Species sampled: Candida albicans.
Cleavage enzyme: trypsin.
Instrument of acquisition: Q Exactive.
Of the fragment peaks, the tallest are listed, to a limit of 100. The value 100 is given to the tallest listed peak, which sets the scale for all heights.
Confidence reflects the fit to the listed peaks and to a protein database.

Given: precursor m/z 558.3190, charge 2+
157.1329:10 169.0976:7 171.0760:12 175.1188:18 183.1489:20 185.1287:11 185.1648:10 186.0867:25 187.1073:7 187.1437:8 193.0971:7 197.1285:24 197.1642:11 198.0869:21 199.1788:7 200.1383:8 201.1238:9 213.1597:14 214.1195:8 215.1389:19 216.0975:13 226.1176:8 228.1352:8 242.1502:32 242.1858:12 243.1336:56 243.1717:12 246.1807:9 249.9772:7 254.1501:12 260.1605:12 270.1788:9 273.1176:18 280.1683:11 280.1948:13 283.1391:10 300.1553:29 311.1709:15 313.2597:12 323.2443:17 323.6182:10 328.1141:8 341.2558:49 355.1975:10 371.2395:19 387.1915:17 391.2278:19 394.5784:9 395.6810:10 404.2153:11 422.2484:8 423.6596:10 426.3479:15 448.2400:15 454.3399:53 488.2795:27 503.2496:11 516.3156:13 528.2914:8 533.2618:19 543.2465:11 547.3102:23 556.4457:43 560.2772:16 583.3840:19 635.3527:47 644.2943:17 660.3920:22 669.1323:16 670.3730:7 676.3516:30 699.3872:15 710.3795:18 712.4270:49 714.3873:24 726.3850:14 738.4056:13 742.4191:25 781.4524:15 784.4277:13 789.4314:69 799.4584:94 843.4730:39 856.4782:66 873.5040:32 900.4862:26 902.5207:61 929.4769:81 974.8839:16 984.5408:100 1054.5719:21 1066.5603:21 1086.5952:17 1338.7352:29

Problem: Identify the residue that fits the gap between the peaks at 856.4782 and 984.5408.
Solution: Subtraction gives 128.0626, which matches the residue mass of glutamine (Q) (128.0586).

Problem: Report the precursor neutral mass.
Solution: A neutral mass of 1114.623 Da follows from (m/z − 1.00728) × 2.

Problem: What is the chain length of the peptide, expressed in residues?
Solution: 10 residues.

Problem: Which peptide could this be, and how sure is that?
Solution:
1) KIVIEESGQL (confidence 0.99)

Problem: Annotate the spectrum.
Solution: 242.1502: y2-H2O, 242.1858: b2, 243.1336: y2-NH3, 260.1605: y2, 300.1553: y3-NH3, 313.2597: a3, 323.2443: b3-H2O, 341.2558: b3, 387.1915: y4-NH3, 391.2278: b7-H2O++, 404.2153: y4, 426.3479: a4, 454.3399: b4, 533.2618: y5, 583.3840: b5, 644.2943: y6-H2O, 712.4270: b6, 781.4524: b7-H2O, 799.4584: b7, 856.4782: b8, 984.5408: b9